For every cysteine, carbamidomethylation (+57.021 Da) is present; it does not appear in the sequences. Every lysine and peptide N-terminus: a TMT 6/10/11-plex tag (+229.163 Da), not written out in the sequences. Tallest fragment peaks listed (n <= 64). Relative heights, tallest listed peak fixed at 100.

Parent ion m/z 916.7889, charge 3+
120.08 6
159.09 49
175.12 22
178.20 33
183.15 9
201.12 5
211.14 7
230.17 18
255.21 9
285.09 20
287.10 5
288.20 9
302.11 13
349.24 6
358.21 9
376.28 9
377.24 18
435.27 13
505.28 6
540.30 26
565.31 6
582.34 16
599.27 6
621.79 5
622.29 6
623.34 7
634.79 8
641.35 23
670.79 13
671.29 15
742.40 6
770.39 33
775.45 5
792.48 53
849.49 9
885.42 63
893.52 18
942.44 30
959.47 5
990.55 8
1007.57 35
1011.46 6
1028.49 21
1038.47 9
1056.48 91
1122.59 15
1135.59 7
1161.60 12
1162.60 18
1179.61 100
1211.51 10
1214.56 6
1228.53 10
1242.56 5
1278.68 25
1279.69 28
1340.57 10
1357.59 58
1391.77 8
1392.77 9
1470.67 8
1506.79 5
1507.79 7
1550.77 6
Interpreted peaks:
175.12 → y1 +R
288.20 → y2 +I
435.27 → y3 +F
582.34 → y4 +F
792.48 → y6 +PI
893.52 → y7 +T
1007.57 → y8 +N
1122.59 → y9 +N(deam)
1179.61 → y10 +G
1278.68 → y11 +V
1391.77 → y12 +L
1506.79 → y13 +D
377.24 → b1 +F
540.30 → b2 +Y
641.35 → b3 +T
770.39 → b4 +E
885.42 → b5 +D
942.44 → b6 +G
1056.48 → b7 +N
1242.56 → b8 +W
1357.59 → b9 +D
1470.67 → b10 +L
565.31 → y4-NH3
775.45 → y6-NH3
990.55 → y8-NH3
1161.60 → y10-H2O
1162.60 → y10-NH3
623.34 → b3-H2O
1038.47 → b7-H2O
1340.57 → b9-NH3
349.24 → a1
742.40 → a4
1028.49 → a7
1214.56 → a8
183.15 → PI-CO internal
211.14 → PI internal
287.10 → DGN internal
302.11 → WD internal
358.21 → PIF internal
505.28 → PIFF internal
120.08 → immonium F
159.09 → immonium W
230.17 → cleaved tag
1279.69 → y11 M+1
1392.77 → y12 M+1
1507.79 → y13 M+1
Likeliest peptide: FYTEDGNWDLVGN(deam)NTPIFFIR
ID confidence: firm, 98%
Alternatives: -
Modified residues: deamidation on N13; Precursor error: +0.5 ppm; Explained intensity: 84%

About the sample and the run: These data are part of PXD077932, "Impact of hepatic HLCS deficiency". The sample material stems from Mus musculus. Sample conditions: run type: fraction series; material: liver; genotype: Hlcs floxed; time: 24 h fasted; tmt mix: eGFP-injected control and iCre-injected Hlcs liver knockout; fraction: 8. Enzyme: trypsin. Spectra were recorded on Orbitrap Fusion Lumos using HCD fragmentation.